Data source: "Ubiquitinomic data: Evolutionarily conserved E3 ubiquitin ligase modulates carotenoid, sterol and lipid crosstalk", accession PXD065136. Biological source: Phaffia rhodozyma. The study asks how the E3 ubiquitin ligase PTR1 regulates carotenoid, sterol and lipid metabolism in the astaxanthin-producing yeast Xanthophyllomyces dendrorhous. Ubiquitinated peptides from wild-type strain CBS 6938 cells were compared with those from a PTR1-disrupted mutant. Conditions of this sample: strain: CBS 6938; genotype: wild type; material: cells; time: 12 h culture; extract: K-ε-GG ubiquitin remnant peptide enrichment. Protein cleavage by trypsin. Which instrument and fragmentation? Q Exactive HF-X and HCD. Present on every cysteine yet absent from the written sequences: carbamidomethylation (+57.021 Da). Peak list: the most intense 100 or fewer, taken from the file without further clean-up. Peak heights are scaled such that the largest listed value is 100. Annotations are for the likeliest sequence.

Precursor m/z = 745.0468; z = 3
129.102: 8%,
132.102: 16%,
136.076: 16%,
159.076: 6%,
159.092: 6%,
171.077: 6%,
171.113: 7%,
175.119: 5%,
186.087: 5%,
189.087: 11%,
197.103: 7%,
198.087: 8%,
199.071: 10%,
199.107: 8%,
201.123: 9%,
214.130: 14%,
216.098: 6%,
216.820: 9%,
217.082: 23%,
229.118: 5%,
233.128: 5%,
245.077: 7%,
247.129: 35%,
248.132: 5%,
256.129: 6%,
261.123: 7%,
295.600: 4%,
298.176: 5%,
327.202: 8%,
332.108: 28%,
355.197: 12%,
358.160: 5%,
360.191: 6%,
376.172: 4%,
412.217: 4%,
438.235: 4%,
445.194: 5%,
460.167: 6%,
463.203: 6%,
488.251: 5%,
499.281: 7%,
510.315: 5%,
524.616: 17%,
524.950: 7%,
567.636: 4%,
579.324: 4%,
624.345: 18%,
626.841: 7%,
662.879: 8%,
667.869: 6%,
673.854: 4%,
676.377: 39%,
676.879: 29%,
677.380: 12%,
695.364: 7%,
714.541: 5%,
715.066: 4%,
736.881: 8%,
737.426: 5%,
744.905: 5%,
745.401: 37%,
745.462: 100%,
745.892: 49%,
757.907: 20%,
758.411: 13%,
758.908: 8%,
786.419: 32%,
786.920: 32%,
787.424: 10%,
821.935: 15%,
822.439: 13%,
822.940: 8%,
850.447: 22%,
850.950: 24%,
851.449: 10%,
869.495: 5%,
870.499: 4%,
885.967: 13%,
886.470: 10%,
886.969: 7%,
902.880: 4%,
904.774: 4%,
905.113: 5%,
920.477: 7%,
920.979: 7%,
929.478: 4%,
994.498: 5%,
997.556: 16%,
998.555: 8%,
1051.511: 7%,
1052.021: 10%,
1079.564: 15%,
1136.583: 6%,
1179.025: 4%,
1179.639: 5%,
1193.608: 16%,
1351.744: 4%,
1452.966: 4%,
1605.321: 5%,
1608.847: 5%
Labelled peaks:
132.102,y1+ +L
247.129,y2+ +D
376.172,y3+ +E
463.203,y4+ +S
214.130,b2+ +GR
510.315,b5+ +PAK
869.495,b8+ +PYV
997.556,b9+ +Q
499.281,b9++
626.841,b12++ +PTG
1351.744,b13+ +V
676.377,b13++
757.907,b14++ +Y
786.419,b15++ +G
821.935,b16++ +A
850.447,b17++ +G
885.967,b18++ +A
929.478,b19++ +S
1051.511,b21++ +ED
229.118,y2-H2O+
358.160,y3-H2O+
445.194,y4-H2O+
197.103,b2-NH3+
667.869,b13-NH3++
920.477,b19-H2O++
159.076,int. TG
186.087,int. GAG
189.087,int. SE-CO
198.087,int. GAS-H2O
199.071,int. SE-H2O
216.098,int. GAS
217.082,int. SE
233.128,int. PY-CO
245.077,int. ED
256.129,int. PTG
261.123,int. PY
332.108,int. SED
360.191,int. PYV
488.251,int. PYVQ
136.076,Y immonium
248.132,y2+ M+1
676.879,b13++ M+1
677.380,b13++ M+2
758.411,b14++ M+1
758.908,b14++ M+2
786.920,b15++ M+1
787.424,b15++ M+2
822.439,b16++ M+1
822.940,b16++ M+2
850.950,b17++ M+1
851.449,b17++ M+2
870.499,b8+ M+1
886.470,b18++ M+1
886.969,b18++ M+2
920.979,b19-H2O++ M+1
998.555,b9+ M+1
1052.021,b21++ M+1
Candidates, best first: {"GRPAKPYVQPTGVYGAGASEDL": "secure, 99%"}
Modified residues: none
Chemical formula: C99H153N27O32
Mass error: +0.5 ppm
Intensity explained: 59%
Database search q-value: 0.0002
Precursor neutral mass: 2232.119 Da
Order taken from the database: G1-R2, P3-K5, P6-V8, P10-G12
Probably mixed in: TPVGGPGGMLPPTGPR, 2+, precursor 745.89. Ions: y1+ 175.119, b2+ 199.107, b3+ 298.176, b4+ 355.197, b5+ 412.217, y6+ 624.345, y7+ 737.426, y11+ 1079.564, y12+ 1136.583, y13+ 1193.608